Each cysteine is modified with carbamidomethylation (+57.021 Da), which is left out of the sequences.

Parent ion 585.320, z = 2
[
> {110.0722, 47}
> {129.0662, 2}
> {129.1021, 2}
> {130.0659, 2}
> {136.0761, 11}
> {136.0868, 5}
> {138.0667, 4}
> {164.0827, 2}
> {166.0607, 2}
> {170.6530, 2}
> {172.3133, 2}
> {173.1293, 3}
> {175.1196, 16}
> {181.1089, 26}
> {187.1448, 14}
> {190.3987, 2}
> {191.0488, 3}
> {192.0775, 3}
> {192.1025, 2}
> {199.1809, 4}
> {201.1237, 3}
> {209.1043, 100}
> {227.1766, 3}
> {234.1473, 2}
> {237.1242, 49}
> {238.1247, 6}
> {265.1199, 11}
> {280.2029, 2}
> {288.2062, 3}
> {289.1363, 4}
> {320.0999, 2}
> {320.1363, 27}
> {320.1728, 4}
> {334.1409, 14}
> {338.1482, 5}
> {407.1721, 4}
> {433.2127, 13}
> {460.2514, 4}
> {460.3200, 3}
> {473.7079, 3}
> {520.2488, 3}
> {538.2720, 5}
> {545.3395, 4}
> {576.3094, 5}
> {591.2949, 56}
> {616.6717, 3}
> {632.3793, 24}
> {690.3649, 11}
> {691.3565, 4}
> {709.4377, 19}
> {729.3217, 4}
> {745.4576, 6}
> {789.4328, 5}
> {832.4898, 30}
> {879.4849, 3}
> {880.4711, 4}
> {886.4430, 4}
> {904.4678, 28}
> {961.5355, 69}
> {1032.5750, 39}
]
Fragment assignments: y1 (175.1196) | y2 (288.2062) | y5 (545.3395) | y6 (632.3793) | y7 (745.4576) | y8 (832.4898) | y9 (961.5355) | y10 (1032.5750) | b2 (209.1043) | b3 (338.1482) | b5 (538.2720) | b3-H2O (320.1363) | b4-H2O (407.1721) | b5-H2O (520.2488) | a2 (181.1089) | parent-H2O 2+ (576.3094) | int(SL-CO) (173.1293) | int(SL) (201.1237) | immonium H (110.0722)
ID: HAESLSGLSLR
Certainty: very strong
Mods: none
Monoisotopic mass: 1168.6200 Da
Backbone bonds with an ion: 8 of 10
Taxon: Homo sapiens
Order taken from the database: G7-S9

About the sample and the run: The specimen is from Homo sapiens. Fragmentation | HCD.